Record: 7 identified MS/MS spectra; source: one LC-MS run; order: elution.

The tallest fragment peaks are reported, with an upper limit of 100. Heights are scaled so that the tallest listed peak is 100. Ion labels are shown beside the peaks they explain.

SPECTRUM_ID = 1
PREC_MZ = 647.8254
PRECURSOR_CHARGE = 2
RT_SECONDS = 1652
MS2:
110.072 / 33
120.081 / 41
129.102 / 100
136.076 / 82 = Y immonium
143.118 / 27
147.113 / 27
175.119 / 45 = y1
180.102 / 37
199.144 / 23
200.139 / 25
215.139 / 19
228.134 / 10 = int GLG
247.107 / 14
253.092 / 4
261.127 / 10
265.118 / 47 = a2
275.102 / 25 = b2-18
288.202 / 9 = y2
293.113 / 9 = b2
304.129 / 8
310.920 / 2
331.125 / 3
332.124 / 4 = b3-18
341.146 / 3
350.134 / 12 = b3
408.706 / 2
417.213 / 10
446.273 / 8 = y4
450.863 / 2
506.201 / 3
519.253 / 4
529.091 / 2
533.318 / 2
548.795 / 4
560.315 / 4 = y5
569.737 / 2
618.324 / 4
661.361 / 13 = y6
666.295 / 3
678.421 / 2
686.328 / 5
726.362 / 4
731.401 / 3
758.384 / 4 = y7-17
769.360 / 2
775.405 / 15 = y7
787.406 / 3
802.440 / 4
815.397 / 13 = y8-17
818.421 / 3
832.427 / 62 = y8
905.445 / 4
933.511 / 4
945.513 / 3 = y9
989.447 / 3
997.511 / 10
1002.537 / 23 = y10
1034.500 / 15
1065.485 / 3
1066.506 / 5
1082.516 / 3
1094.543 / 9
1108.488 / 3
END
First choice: EYGLGNTNSALR (firm)
Precursor mass error: +3.8 ppm
Precursor neutral mass: 1293.636 Da

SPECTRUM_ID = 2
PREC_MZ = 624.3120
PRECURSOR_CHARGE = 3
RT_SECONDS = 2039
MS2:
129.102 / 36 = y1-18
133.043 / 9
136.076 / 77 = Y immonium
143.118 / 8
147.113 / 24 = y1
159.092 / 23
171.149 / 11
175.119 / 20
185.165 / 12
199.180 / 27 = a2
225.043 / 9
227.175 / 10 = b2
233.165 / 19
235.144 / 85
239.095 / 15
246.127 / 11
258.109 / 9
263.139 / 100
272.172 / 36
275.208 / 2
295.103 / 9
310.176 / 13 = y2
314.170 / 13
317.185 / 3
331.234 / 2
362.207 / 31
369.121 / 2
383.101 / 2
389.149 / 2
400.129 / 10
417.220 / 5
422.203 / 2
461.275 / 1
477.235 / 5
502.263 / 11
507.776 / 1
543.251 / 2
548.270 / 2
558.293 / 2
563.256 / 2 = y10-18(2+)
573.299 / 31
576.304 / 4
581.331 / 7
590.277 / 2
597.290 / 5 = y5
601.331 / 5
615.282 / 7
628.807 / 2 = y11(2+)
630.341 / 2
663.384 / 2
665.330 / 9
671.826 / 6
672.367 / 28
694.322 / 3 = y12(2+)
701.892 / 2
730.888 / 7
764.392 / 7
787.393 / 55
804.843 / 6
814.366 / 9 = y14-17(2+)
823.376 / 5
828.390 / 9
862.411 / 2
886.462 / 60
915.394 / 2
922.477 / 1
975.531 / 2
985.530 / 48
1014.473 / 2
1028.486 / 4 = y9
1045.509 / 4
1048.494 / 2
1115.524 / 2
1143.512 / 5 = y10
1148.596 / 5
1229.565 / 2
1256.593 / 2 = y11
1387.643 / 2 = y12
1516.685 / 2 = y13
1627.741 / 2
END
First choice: LLQEMIDSDKTSAEYK (firm)
Precursor mass error: +6.0 ppm
Precursor neutral mass: 1869.914 Da
Further peaks fit a co-eluting peptide: VYVVDVATEPR (2+, m/z 624.34): y1 175.119, b2 263.139, y2 272.172, b3 362.207, b4 461.275, y4 502.263, y5 573.299, b5 576.304, y6 672.367, y7 787.393, y8 886.462, y9 985.530, y10 1148.596

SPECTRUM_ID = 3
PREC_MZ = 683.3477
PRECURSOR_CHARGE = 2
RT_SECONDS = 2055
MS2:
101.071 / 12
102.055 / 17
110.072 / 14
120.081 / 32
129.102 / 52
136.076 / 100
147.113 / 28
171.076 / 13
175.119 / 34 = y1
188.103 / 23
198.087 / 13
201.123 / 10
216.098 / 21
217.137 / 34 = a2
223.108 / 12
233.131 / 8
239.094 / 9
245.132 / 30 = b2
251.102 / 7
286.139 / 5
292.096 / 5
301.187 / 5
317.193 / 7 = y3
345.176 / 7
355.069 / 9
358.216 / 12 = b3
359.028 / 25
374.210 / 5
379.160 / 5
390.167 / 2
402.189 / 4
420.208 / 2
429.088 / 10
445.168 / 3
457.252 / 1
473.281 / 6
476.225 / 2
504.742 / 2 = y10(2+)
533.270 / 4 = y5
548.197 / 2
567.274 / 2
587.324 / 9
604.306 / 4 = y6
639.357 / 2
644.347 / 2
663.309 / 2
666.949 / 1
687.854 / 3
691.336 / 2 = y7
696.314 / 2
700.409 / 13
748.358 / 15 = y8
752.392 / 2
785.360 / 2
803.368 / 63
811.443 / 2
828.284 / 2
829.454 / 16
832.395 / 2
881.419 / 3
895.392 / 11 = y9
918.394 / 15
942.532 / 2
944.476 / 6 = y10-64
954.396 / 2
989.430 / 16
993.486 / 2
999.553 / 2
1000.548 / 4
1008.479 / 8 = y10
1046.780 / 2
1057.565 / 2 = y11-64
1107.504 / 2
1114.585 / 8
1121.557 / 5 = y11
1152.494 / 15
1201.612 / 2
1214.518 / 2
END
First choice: MIILM[Oxidation]GSATDAAR (firm)
Precursor mass error: +1.2 ppm
Precursor neutral mass: 1364.681 Da

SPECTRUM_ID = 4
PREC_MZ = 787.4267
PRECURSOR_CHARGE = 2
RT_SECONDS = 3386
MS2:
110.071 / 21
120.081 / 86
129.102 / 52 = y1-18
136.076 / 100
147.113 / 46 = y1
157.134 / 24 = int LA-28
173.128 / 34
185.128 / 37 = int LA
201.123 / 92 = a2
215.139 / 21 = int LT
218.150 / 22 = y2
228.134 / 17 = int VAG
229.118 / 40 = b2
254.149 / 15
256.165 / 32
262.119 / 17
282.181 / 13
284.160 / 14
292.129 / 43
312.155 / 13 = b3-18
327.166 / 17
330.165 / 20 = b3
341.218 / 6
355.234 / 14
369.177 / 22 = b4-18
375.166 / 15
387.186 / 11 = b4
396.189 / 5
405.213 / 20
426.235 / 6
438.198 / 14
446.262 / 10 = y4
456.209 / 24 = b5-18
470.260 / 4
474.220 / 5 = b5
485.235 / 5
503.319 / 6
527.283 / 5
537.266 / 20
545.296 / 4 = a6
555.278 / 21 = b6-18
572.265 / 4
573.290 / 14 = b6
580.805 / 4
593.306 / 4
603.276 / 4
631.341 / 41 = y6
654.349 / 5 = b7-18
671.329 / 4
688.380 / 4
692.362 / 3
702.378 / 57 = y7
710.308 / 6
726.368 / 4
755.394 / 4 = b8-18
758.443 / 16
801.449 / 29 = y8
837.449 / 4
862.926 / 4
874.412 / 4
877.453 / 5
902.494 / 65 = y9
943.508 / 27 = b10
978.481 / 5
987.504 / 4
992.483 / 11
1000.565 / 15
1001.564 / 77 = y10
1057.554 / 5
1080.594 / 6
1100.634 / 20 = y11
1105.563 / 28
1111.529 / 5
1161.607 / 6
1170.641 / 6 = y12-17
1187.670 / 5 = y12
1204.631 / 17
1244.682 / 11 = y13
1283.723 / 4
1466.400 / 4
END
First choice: DLTGSVVTVAGQDLAK (firm)
Precursor mass error: +1.9 ppm
Precursor neutral mass: 1572.839 Da

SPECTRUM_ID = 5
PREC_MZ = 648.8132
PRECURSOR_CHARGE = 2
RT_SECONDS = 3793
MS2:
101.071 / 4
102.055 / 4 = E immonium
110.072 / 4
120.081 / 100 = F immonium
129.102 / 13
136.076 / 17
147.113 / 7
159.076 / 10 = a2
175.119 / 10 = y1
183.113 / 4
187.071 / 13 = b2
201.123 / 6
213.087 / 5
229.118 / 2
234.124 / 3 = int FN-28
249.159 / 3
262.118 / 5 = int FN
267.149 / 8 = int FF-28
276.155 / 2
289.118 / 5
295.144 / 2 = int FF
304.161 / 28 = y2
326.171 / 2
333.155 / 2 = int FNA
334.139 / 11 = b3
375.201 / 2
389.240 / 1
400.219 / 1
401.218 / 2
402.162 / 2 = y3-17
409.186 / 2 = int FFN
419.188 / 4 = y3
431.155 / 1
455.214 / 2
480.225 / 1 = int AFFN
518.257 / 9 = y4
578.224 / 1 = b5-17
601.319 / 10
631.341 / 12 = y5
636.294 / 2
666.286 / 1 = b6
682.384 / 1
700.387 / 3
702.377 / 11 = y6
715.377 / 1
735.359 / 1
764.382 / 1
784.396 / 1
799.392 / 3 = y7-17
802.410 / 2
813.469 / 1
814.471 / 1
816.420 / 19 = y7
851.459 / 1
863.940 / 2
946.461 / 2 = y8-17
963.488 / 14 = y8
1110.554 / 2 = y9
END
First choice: DAFFNAIVDER (firm)
Precursor mass error: -2.1 ppm
Precursor neutral mass: 1295.612 Da

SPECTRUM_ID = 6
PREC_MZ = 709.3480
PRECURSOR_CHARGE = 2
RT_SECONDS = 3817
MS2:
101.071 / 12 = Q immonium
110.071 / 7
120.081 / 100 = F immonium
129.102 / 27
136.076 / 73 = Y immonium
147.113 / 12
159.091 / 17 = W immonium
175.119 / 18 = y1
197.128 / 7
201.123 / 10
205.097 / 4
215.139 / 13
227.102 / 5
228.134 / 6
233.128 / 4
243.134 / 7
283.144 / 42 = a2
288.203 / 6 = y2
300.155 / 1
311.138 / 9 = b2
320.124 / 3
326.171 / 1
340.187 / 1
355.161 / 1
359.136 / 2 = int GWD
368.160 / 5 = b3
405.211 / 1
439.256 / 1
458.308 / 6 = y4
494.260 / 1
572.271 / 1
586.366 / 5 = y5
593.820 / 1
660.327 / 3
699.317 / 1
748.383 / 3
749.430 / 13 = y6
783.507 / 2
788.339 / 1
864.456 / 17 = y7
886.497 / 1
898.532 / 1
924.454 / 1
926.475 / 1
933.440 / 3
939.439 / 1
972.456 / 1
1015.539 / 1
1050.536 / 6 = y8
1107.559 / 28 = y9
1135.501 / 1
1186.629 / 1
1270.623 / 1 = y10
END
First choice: FYGWDYQGIIR (firm)
Precursor mass error: -0.8 ppm
Precursor neutral mass: 1416.681 Da

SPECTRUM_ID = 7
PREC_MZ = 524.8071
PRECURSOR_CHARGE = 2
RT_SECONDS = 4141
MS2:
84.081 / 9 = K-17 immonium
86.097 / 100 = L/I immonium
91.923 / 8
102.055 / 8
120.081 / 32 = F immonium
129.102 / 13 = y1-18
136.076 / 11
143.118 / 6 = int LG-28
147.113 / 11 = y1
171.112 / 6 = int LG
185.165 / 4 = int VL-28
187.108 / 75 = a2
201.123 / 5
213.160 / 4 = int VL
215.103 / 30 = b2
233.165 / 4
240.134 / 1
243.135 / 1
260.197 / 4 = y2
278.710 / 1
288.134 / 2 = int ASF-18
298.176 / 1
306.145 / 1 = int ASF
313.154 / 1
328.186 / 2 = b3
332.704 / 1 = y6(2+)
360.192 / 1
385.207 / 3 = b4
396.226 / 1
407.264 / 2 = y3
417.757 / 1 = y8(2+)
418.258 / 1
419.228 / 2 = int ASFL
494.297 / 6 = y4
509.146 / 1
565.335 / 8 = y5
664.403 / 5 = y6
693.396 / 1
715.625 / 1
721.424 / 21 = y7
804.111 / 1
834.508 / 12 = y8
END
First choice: DVLGVASFLK (firm)
Precursor mass error: +3.0 ppm
Precursor neutral mass: 1047.600 Da

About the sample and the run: Digestion protease: trypsin. Acquisition instrument: Q Exactive HF.